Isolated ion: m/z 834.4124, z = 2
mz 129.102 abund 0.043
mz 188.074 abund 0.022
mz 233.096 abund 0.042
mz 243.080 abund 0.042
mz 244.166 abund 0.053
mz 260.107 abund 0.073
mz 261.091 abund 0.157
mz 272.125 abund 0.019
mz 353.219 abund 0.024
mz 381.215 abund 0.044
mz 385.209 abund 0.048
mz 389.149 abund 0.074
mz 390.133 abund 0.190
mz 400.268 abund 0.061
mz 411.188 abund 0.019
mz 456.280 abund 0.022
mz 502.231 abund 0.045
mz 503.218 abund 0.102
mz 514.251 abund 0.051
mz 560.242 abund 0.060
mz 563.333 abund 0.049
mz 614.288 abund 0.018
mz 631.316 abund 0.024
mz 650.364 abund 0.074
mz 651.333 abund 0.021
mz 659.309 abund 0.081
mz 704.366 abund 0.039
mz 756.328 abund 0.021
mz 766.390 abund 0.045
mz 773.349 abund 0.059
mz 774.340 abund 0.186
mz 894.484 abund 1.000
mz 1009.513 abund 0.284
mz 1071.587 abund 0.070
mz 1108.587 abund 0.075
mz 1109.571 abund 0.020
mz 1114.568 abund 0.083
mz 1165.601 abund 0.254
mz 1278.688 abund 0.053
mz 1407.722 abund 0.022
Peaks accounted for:
- 129.102: y1-H2O
- 233.096: a2
- 243.080: b2-H2O
- 244.166: y2
- 261.091: b2
- 272.125: internal-GVD
- 385.209: internal-LGVD
- 390.133: b3
- 400.268: y3
- 503.218: b4
- 560.242: b5
- 563.333: y4
- 631.316: a6
- 650.364: y5
- 659.309: b6
- 704.366: y12(2+)
- 756.328: b7-H2O
- 774.340: b7
- 894.484: y7
- 1009.513: y8
- 1108.587: y9
- 1165.601: y10
- 1278.688: y11
- 1407.722: y12
Hits:
- MQ[Deamidated]ELGVDPFSYRPK (prob. 0.99)
PTMs: deamidation on Q2; Calculated mass: 1666.8025 Da; Bonds covered: 10 of 13; Observed mass: 1666.810 Da; Order not fixed by the main ion series: M1-Q2, P8-F9, P13-K14

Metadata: The sample was taken from Homo sapiens. Digestion was done with trypsin. Precursor fragmentation: HCD.